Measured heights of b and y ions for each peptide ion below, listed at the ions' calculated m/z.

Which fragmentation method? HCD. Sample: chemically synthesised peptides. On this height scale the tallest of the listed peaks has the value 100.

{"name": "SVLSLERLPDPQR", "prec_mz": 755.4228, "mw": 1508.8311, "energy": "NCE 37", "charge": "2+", "ms2": [[175.119, 16, "y1"], [187.108, 5, "b2"], [300.192, 2, "b3"], [387.224, 2, "b4"], [400.230, 100, "y3"], [441.251, 2, "y7 2+"], [612.310, 3, "y5"], [725.394, 3, "y6"], [785.452, 5, "b7"], [898.536, 2, "b8"], [1110.615, 59, "b10"]]}

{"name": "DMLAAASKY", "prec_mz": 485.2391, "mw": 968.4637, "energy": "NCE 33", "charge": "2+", "ms2": [[182.081, 12, "y1"], [247.075, 100, "b2"], [310.176, 34, "y2"], [360.159, 29, "b3"], [397.208, 29, "y3"], [431.196, 8, "b4"], [468.245, 24, "y4"], [502.233, 3, "b5"], [539.282, 43, "y5"], [573.270, 2, "b6"], [610.320, 57, "y6"], [723.404, 27, "y7"]]}

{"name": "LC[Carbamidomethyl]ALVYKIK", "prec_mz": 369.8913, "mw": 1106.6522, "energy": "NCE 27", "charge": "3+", "ms2": [[147.113, 22, "y1"], [260.197, 31, "y2"], [274.122, 19, "b2"], [276.181, 10, "y4 2+"], [325.715, 6, "y5 2+"], [345.159, 100, "b3"], [382.257, 9, "y6 2+"], [388.292, 25, "y3"], [417.776, 11, "y7 2+"], [458.243, 16, "b4"], [497.791, 53, "y8 2+"], [551.355, 94, "y4"], [557.312, 2, "b5"], [650.424, 75, "y5"], [763.508, 59, "y6"], [834.545, 14, "y7"], [848.470, 5, "b7"]]}

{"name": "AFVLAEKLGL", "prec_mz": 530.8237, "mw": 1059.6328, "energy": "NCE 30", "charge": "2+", "ms2": [[132.102, 4, "y1"], [189.123, 6, "y2"], [219.113, 100, "b2"], [302.207, 1, "y3"], [318.181, 55, "b3"], [372.237, 4, "y7 2+"], [421.771, 4, "y8 2+"], [430.302, 15, "y4"], [431.265, 4, "b4"], [502.302, 3, "b5"], [559.345, 22, "y5"], [630.382, 72, "y6"], [743.466, 67, "y7"], [842.535, 26, "y8"], [872.524, 3, "b8"], [929.545, 2, "b9"]]}

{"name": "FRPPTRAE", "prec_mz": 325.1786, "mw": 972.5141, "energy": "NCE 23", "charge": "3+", "ms2": [[148.060, 7, "y1"], [152.592, 5, "b2 2+"], [287.153, 87, "y5 2+"], [304.177, 69, "b2"], [335.680, 34, "y6 2+"], [375.199, 29, "y3"], [378.219, 15, "b6 2+"], [401.230, 38, "b3"], [413.738, 100, "b7 2+"], [476.246, 58, "y4"], [573.299, 54, "y5"], [670.352, 8, "y6"]]}

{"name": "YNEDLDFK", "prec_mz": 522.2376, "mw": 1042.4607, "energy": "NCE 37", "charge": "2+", "ms2": [[147.113, 33, "y1"], [278.114, 16, "b2"], [294.181, 100, "y2"], [407.156, 2, "b3"], [409.208, 28, "y3"], [522.292, 24, "y4"], [637.319, 16, "y5"], [766.362, 17, "y6"], [880.405, 18, "y7"]]}

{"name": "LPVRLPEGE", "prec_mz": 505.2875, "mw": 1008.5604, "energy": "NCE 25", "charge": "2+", "ms2": [[148.060, 5, "y1"], [205.082, 11, "y2"], [211.144, 7, "b2"], [338.729, 1, "b6 2+"], [403.250, 5, "b7 2+"], [431.177, 10, "y4"], [431.761, 4, "b8 2+"], [448.745, 100, "y8 2+"], [466.314, 5, "b4"], [544.261, 2, "y5"], [579.398, 9, "b5"], [700.362, 9, "y6"], [799.431, 20, "y7"], [805.493, 13, "b7"], [862.515, 5, "b8"], [896.484, 25, "y8"]]}

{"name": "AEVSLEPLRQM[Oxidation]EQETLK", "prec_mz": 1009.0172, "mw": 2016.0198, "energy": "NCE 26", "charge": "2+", "ms2": [[147.113, 47, "y1"], [201.087, 40, "b2"], [260.197, 42, "y2"], [300.155, 20, "b3"], [361.245, 75, "y3"], [387.187, 26, "b4"], [490.287, 23, "y4"], [500.271, 18, "b5"], [618.346, 29, "y5"], [629.314, 45, "b6"], [694.864, 55, "y11 2+"], [747.388, 17, "y6"], [759.385, 15, "y12 2+"], [815.927, 11, "y13 2+"], [828.898, 27, "b14 2+"], [839.451, 7, "b8"], [859.443, 31, "y14 2+"], [879.422, 40, "b15 2+"], [908.977, 100, "y15 2+"], [935.964, 20, "b16 2+"], [973.499, 10, "y16 2+"], [995.552, 24, "b9"], [1022.482, 12, "y8"], [1123.611, 11, "b10"], [1178.583, 11, "y9"], [1270.646, 12, "b11"], [1388.720, 60, "y11"], [1399.689, 26, "b12"], [1517.763, 17, "y12"], [1527.747, 14, "b13"], [1630.847, 7, "y13"], [1656.790, 37, "b14"], [1717.879, 6, "y14"], [1757.837, 21, "b15"], [1870.922, 16, "b16"]]}

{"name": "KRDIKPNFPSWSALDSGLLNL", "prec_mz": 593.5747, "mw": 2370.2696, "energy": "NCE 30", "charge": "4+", "ms2": [[132.102, 30, "y1"], [246.145, 28, "y2"], [285.203, 1, "b2"], [359.229, 8, "y3"], [395.224, 2, "b10 3+"], [400.230, 4, "b3"], [457.251, 3, "b11 3+"], [486.261, 22, "b12 3+"], [500.290, 4, "b8 2+"], [509.940, 2, "b13 3+"], [513.314, 2, "b4"], [547.635, 2, "b14 3+"], [548.817, 3, "b9 2+"], [585.977, 5, "b15 3+"], [592.333, 19, "b10 2+"], [614.988, 2, "b16 3+"], [616.366, 3, "y6"], [633.995, 4, "b17 3+"], [641.409, 3, "b5"], [671.690, 4, "b18 3+"], [685.372, 26, "b11 2+"], [709.385, 2, "b19 3+"], [728.888, 34, "b12 2+"], [731.393, 4, "y7"], [747.399, 3, "b20 3+"], [764.407, 100, "b13 2+"], [820.949, 13, "b14 2+"], [844.477, 3, "y8"], [878.462, 8, "b15 2+"], [921.979, 3, "b16 2+"], [950.489, 44, "b17 2+"], [999.573, 3, "b8"], [1007.031, 22, "b18 2+"], [1063.573, 2, "b19 2+"]]}

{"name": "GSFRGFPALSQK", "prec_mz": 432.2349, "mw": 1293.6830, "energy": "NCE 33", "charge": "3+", "ms2": [[145.061, 5, "b2"], [147.113, 25, "y1"], [238.147, 1, "y4 2+"], [275.171, 14, "y2"], [322.192, 41, "y6 2+"], [326.664, 3, "b6 2+"], [362.203, 76, "y3"], [375.190, 12, "b7 2+"], [410.709, 2, "b8 2+"], [448.230, 18, "b4"], [475.287, 67, "y4"], [502.288, 2, "y9 2+"], [505.252, 22, "b5"], [546.325, 70, "y5"], [575.822, 9, "y10 2+"], [619.338, 1, "y11 2+"], [643.377, 52, "y6"], [652.320, 100, "b6"], [790.446, 1, "y7"], [820.410, 19, "b8"]]}

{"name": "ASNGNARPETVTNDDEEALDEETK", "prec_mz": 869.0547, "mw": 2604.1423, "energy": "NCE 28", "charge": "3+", "ms2": [[147.113, 10, "y1"], [159.076, 16, "b2"], [248.160, 35, "y2"], [330.141, 10, "b4"], [377.203, 17, "y3"], [499.736, 17, "b10 2+"], [506.246, 42, "y4"], [515.221, 3, "b6"], [532.243, 3, "y9 2+"], [549.270, 13, "b11 2+"], [599.794, 10, "b12 2+"], [621.273, 75, "y5"], [671.322, 47, "b7"], [734.357, 72, "y6"], [771.843, 5, "b15 2+"], [805.394, 100, "y7"], [836.364, 4, "b16 2+"], [897.417, 25, "b9"], [934.436, 67, "y8"], [967.921, 4, "y17 2+"], [998.465, 40, "b10"], [1045.972, 10, "y18 2+"], [1063.479, 52, "y9"], [1081.490, 14, "y19 2+"], [1097.533, 82, "b11"], [1138.512, 12, "y20 2+"], [1167.022, 27, "y21 2+"], [1178.506, 51, "y10"], [1179.502, 17, "b22 2+"], [1198.581, 34, "b12"], [1224.044, 20, "y22 2+"], [1293.533, 41, "y11"], [1312.624, 9, "b13"], [1407.576, 35, "y12"], [1427.651, 5, "b14"], [1508.623, 39, "y13"], [1542.678, 5, "b15"]]}

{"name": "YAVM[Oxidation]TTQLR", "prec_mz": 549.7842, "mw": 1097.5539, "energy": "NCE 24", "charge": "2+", "ms2": [[175.119, 7, "y1"], [235.108, 65, "b2"], [288.203, 7, "y2"], [334.176, 20, "b3"], [383.200, 12, "y6 2+"], [416.262, 7, "y3"], [432.734, 100, "y7 2+"], [468.253, 15, "y8 2+"], [481.212, 12, "b4"], [517.309, 16, "y4"], [582.259, 2, "b5"], [618.357, 48, "y5"], [765.392, 68, "y6"], [811.365, 2, "b7"], [864.461, 39, "y7"], [924.450, 1, "b8"], [935.498, 12, "y8"]]}

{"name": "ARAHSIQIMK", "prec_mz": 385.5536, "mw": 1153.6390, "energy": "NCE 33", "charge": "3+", "ms2": [[147.113, 72, "y1"], [218.624, 37, "b4 2+"], [228.146, 11, "b2"], [262.140, 39, "b5 2+"], [278.153, 39, "y2"], [299.183, 8, "b3"], [318.682, 20, "b6 2+"], [360.210, 4, "y6 2+"], [382.712, 100, "b7 2+"], [391.237, 14, "y3"], [436.242, 54, "b4"], [519.296, 9, "y4"], [523.274, 55, "b5"], [632.380, 6, "y5"], [636.358, 70, "b6"], [719.412, 5, "y6"], [764.416, 48, "b7"], [877.500, 4, "b8"]]}